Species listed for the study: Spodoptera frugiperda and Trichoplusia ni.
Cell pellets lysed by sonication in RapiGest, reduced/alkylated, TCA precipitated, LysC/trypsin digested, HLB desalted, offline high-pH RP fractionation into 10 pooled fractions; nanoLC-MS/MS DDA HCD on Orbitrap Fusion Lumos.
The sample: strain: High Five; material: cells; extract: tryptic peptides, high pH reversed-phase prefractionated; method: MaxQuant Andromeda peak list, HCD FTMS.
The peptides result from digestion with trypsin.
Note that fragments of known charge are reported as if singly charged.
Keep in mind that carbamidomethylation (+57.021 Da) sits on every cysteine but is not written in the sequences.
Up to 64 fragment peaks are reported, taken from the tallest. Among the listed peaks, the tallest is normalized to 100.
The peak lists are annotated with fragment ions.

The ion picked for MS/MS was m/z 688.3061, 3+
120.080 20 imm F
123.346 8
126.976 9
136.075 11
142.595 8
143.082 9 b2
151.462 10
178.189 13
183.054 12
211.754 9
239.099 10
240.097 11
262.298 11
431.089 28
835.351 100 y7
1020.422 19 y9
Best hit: AASSAFTFLM[Oxidation]ANPDDETMK - 60%
Precursor neutral mass: 2061.896 Da